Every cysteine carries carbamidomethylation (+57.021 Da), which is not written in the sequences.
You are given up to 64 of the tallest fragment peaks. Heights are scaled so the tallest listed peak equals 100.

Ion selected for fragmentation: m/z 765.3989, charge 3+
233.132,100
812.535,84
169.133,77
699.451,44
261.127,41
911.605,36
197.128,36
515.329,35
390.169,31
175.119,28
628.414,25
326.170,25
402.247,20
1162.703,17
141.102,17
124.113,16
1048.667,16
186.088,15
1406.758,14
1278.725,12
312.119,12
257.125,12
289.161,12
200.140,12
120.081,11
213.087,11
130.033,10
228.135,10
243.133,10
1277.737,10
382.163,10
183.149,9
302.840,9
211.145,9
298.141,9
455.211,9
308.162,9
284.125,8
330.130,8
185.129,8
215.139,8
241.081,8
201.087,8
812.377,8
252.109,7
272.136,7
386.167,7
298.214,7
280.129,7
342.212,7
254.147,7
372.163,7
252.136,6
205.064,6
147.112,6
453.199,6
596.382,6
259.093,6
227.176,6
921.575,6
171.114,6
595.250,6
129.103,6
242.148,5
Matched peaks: y1 175.12, y2 289.16, y3 402.25, y4 515.33, y5 628.41, y6 699.45, y7 812.54, y8 911.61, y9 1048.67, y10 1162.70, y11 1277.74, b2 261.13, b3 390.17, y2-NH3 272.14, b2-CH4SO 197.13, b3-CH4SO 326.17, b3-H2O 372.16, b4-CH4SO 455.21, a2 233.13, internal IA 185.13, internal AN 186.09, internal NI-CO 200.14, internal EA 201.09, internal LE-CO 215.14, internal II 227.18, internal NI 228.14, internal EE-H2O 241.08, internal LE 243.13, internal NH 252.11, internal AAN 257.13, internal EE 259.09, internal IAI 298.21, internal EEA-H2O 312.12, internal EEA 330.13, internal EAAN 386.17
Peptide call: M(ox)LEEAANIEDNHVIAIILNR 0.99
Modifications: oxidation on M1 | Chemical formula: C98H164N28O33S | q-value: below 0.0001 | From protein: Undecaprenyl-phosphate 4-deoxy-4-formamido-L-arabinose transferase (arnC, B4ETL6) | Organism: Proteus mirabilis | Residues whose order the peaks leave open: M1-L2, E4-E9

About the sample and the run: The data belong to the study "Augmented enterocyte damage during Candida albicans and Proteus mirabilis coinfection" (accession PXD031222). Species listed for the study: Candida albicans and Proteus mirabilis HI4320. Recorded for this sample: strain: HI4320; medium: KBM cell culture medium; treatment: none (unconditioned medium); time: 5 h. Proteolysis was carried out with trypsin. Acquisition instrument: Q Exactive HF.